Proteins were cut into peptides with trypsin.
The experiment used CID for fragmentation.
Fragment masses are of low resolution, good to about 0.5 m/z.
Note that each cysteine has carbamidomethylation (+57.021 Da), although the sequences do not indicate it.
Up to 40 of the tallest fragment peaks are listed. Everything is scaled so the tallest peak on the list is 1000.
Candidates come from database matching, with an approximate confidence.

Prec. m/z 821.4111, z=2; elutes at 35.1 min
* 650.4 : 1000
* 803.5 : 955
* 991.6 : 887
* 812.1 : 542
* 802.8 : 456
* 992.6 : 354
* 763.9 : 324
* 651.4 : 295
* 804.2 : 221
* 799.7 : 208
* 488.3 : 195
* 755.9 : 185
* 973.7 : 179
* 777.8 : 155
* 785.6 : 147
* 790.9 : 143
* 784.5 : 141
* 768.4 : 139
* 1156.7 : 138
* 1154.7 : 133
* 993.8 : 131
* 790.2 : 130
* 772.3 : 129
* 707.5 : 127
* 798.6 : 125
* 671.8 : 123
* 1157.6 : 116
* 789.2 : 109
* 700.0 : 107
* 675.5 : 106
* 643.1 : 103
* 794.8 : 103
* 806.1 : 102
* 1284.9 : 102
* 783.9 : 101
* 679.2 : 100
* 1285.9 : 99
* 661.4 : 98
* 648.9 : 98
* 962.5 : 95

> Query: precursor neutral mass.
Subtract 1.00728 from the m/z and multiply the result by 2: 1640.808 Da.

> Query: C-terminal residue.
Lysine (K).

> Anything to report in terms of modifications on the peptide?
No reportable modification.

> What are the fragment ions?
y4: 488.3
y9: 1156.7
y11++: 679.2
y12++: 707.5
y13++: 763.9
b10: 1154.7
a7: 784.5
precursor-H2O++: 812.1
y9 M+1: 1157.6

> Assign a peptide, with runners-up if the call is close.
DLGSIYYSRVPEDK (confidence 99%)

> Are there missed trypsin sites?
It contains 1, located after R9.

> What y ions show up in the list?
y4, y9, y11, y12 and y13.

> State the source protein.
Uncharacterized protein YqaP (yqaP, P45913), residues 60 to 73.

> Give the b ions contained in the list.
b10.